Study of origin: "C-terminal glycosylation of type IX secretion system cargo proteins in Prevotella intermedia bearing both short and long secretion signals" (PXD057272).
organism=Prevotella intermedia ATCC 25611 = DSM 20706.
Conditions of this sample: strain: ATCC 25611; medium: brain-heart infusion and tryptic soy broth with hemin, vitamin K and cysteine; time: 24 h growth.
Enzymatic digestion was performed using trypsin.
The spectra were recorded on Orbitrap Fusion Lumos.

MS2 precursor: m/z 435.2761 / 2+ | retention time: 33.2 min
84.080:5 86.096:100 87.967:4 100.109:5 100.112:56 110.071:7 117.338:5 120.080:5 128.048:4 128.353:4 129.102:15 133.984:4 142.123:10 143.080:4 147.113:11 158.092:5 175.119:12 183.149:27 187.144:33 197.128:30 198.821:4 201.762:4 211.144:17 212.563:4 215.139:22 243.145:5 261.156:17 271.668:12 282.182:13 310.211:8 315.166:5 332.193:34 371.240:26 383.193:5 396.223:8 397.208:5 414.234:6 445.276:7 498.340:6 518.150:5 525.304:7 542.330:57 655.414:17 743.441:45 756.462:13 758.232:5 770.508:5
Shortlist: {"ITLPIANK": "99%"}
Molecular formula: C40H72N10O11 | Precursor error: -0.6 ppm | Share of listed intensity explained: 65% | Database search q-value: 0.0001 | Precursor neutral mass: 868.538 Da | Order not shown by the fragments: none
Peaks accounted for:
84.080	imm. K-NH3
86.096	imm. L/I
129.102	y1-H2O
147.113	y1
183.149	internal-LP-CO
187.144	a2
197.128	b2-H2O
211.144	internal-LP
215.139	b2
243.145	y2-H2O
261.156	y2
271.668	y5(2+)
282.182	internal-PIA
310.211	b3-H2O
315.166	y3-NH3
332.193	y3
396.223	internal-PIAN
445.276	y4
525.304	y5-NH3
542.330	y5
655.414	y6
756.462	y7